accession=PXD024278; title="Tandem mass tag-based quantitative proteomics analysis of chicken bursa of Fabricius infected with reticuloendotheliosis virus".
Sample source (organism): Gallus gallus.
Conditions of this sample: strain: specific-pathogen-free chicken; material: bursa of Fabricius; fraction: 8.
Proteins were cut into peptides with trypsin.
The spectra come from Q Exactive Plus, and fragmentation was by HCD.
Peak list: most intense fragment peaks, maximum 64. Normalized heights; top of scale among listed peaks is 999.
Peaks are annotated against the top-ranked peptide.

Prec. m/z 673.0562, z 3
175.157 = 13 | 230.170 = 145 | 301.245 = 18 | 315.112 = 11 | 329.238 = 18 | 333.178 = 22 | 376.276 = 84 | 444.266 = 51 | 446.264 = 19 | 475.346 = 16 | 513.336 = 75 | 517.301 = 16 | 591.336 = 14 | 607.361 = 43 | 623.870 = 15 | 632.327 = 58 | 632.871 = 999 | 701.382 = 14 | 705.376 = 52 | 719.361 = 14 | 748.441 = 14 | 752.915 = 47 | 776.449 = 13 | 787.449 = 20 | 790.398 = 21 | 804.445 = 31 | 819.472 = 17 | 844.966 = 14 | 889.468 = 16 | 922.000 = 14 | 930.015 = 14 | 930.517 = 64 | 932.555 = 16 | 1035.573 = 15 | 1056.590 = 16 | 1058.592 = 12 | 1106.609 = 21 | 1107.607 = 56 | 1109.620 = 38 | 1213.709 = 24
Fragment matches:
376.276: y1
513.336: y2
1213.709: y6
607.361: y6++
787.449: y9++
844.966: y10++
329.238: b1
444.266: b2
591.336: b3
705.376: b4
804.445: b5
752.915: b9++
301.245: a1
776.449: a5
701.382: internal PMK(+229.16)D
230.170: whole tag
ID: (+229.16)-VDFNVPMK(+229.16)DHK(+229.16) (99%)
Intensity explained: 30%
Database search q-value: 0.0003
Neutral mass: 2016.147 Da